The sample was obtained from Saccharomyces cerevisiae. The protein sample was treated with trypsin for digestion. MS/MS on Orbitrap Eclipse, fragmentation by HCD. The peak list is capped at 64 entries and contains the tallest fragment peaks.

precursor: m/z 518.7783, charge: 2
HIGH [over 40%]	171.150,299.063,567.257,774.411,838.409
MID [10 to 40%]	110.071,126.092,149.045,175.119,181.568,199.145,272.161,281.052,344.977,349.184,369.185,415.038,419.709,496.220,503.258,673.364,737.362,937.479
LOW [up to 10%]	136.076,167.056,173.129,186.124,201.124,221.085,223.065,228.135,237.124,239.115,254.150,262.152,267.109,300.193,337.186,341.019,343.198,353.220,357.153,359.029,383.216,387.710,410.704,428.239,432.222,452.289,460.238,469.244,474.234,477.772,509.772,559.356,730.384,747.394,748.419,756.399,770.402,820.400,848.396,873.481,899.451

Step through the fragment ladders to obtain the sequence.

Converting the precursor at m/z 518.7783 (2+) to neutral mass gives 1035.542 Da.

Series: y; read from: C-terminus; start: water plus a proton (19.018):
y1 175.119: +156.101 = R
y2 262.152: +87.033 = S
y3 349.184: +87.032 = S
y4 496.220: +147.036 = M(+15.99)
y5 567.257: +71.037 = A
y 737.362: +170.105 = a gap consistent with A + V, or G + L/I
y 838.409: +101.047 = T
y 937.479: +99.070 = V
MH+ minus the last y ion: 99.07 = V

b series | from N-terminus | start H+ (1.007):
b2 199.145: +198.138 = perhaps V + V
b3 300.193: +101.048 = T

Result: VVT(170.105 Da)AM[+15.9949]SSR, incomplete where a mass is shown.

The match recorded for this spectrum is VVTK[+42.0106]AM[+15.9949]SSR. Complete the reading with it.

K[+42.0106] accounts for the 170.105 gap (calc. 170.106).
The peptide's calculated mass is 1035.538 Da.

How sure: 99%
Fragment assignments:
immonium K(ac)-NH3 126.092
a2 171.150
internal VT-CO 173.129
y1 175.119
b2 199.145
internal VT 201.124
internal TK[+42.0106]-H2O 254.150
y2 262.152
internal TK[+42.0106] 272.161
b3 300.193
y6-CH4SO^2 337.186
internal TK[+42.0106]A 343.198
y3 349.184
y6^2 369.185
y7-CH4SO^2 387.710
y7-H2O^2 410.704
y7^2 419.709
y4-CH4SO 432.222
b4-H2O 452.289
y8-H2O^2 460.238
y8^2 469.244
y4 496.220
y5-CH4SO 503.258
precursor-H2O^2 509.772
y5 567.257
y6-CH4SO 673.364
y6 737.362
y7-CH4SO 774.411
y7-H2O 820.400
y7 838.409
y8-CH4SO 873.481
y8 937.479